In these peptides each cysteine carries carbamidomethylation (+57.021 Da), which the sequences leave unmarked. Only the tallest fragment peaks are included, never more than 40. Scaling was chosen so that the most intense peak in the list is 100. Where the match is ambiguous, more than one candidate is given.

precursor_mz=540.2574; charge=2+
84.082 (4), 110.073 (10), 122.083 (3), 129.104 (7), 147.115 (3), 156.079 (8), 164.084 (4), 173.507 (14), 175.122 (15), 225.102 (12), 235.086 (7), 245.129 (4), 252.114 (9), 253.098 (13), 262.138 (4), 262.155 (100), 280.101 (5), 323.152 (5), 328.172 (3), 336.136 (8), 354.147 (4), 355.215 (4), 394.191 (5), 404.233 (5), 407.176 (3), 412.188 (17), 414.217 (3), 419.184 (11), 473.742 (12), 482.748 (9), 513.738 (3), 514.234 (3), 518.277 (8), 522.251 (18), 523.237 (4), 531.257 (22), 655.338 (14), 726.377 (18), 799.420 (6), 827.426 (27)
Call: N[Deamidated]HTAHNQTR
Match confidence: 99%
Mods: deamidation on N1
Formula: C42H66N18O16
Calculated monoisotopic mass: 1078.4904 Da
Bond coverage: 7 of 8
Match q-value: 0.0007
Annotated peaks: 110.073 (immonium H) | 175.122 (y1) | 225.102 (a2) | 235.086 (b2-H2O) | 252.114 (internal-HN) | 253.098 (b2) | 323.152 (internal-AHN) | 328.172 (y5++) | 336.136 (b3-H2O) | 354.147 (b3) | 404.233 (y3) | 407.176 (b4-H2O) | 414.217 (y7++) | 473.742 (y8-H2O++) | 482.748 (y8++) | 518.277 (y4) | 531.257 (precursor-H2O++) | 655.338 (y5) | 726.377 (y6) | 827.426 (y7)

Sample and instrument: Source species: Saccharomyces cerevisiae. The sample: method: nano C18 LC, Orbitrap Fusion DDA, label-free. The protease used was trypsin. Peptide fragmentation: HCD.